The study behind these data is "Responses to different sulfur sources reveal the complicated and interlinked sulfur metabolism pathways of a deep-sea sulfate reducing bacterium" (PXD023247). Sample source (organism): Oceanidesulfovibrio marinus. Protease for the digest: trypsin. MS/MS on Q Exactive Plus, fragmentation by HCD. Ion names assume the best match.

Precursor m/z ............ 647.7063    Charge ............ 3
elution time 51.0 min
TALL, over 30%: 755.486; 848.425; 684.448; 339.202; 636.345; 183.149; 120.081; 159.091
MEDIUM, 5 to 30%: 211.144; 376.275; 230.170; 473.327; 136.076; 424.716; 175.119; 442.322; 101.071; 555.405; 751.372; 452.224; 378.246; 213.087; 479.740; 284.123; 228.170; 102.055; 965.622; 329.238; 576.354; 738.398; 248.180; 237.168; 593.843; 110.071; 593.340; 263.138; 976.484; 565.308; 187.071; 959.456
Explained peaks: 101.071 (imm Q); 102.055 (imm E); 136.076 (imm Y); 175.119 (y1); 183.149 (PL-CO internal); 187.071 (DA internal); 211.144 (PL internal); 213.087 (PD internal); 230.170 (whole tag); 284.123 (PDA internal); 329.238 (b1); 339.202 (PLQ internal); 424.716 (y7^2); 442.322 (b2); 452.224 (y3); 479.740 (y8-H2O^2); 555.405 (b3); 565.308 (y4); 636.345 (y5); 684.448 (b4); 751.372 (y6); 755.486 (b5); 848.425 (y7); 959.456 (y8-NH3); 965.622 (b7); 976.484 (y8)
Peptide matches:
1. [+229.1629]-VLLEAPLQPDALYNR (near certain)
Modifications: a TMT 6/10/11-plex tag on the N-terminus | Chemical formula: C86[13C]4H146N21[15N]O25 | Precursor mass error: +1.9 ppm | Matched intensity: 76% | Cleavages seen: 12 of 14